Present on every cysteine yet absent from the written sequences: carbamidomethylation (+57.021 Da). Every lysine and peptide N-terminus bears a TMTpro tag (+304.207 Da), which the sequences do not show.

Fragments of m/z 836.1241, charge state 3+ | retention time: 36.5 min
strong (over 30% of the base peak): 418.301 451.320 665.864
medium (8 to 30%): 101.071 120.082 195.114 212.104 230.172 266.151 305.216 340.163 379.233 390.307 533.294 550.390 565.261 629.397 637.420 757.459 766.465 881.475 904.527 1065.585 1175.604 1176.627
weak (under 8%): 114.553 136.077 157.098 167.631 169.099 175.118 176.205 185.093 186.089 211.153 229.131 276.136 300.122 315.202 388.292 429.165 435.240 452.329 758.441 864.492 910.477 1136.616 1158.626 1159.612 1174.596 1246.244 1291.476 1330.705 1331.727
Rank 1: IPNQFQGSPPAPSDESVK - 99%
Modified residues: only the fixed ones
Monoisotopic mass: 2505.3360 Da
Matched intensity: 83%
Bond coverage: 12 of 17
Source protein: Heme-binding protein 1 (Hebp1, Q9R257)
Measured neutral mass: 2505.350 Da
Order not shown by the fragments: P2-N3, Q6-S8, P12-S13
Assigned peaks: b(1) = 418.301, y(1) = 451.320, y(10)²⁺ = 665.864, b(4) = 757.459, a(1) = 390.307, int PPA = 266.151, y(7) = 1065.585, immonium F = 120.082, b(8) = 1176.627, whole tag = 305.216, y(3) = 637.420, int PNQ = 340.163, int PP = 195.114, b(3) = 629.397, y(4) = 766.465, y(7)²⁺ = 533.294, y(2) = 550.390, b(5) = 904.527, int PN = 212.104, y(5) = 881.475, int PPAPSD = 565.261, immonium Q = 101.071, int QF = 276.136, int SP = 185.093, b(8)-NH3 = 1159.612, int PSD = 300.122, int SP-CO = 157.098, int PA = 169.099, b(8)-H2O = 1158.626, y(8) = 1136.616, int PSDE = 429.165, int QG = 186.089, y(10) = 1330.705

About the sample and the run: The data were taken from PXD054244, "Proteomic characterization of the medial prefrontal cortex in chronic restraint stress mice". Material from Mus musculus was analysed. The sample: material: medial prefrontal cortex. Proteolysis: trypsin. Spectra from Orbitrap Fusion Lumos.